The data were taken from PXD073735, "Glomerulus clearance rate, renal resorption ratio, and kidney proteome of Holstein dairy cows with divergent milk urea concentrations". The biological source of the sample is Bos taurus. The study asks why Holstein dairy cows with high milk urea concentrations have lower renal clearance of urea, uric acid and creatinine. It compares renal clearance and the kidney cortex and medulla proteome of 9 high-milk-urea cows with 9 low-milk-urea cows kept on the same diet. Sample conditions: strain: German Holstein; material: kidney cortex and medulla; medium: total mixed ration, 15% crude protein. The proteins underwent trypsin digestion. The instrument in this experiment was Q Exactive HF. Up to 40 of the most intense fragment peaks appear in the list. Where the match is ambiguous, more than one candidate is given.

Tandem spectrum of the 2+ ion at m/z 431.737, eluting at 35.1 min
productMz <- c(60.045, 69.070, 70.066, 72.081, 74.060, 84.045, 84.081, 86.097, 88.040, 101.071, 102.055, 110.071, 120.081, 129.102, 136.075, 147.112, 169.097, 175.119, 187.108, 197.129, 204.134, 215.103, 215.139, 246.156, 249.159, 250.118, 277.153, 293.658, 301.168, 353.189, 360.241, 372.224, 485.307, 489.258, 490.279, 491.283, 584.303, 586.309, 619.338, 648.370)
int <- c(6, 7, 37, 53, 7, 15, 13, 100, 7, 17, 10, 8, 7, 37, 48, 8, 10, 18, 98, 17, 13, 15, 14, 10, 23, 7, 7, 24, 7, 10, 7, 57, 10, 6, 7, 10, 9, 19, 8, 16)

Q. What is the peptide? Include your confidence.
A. DVYLPAGK
Confidence: almost certain

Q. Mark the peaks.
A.
  147.112 y1
  204.134 y2
  372.224 y4
  485.307 y5
  648.370 y6
  215.103 b2
  129.102 y1-H2O
  88.040 a1
  187.108 a2
  169.097 internal PA
  249.159 internal YL-CO
  277.153 internal YL
  70.066 Imm-P
  72.081 Imm-V
  84.081 Imm-K-NH3
  86.097 Imm-L/I
  136.075 Imm-Y

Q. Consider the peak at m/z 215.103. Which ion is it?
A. The signal at m/z 215.103 corresponds to b2, namely the first 2 residues (DV), charge 1+.

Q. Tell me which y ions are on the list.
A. y1, y2, y4, y5 and y6.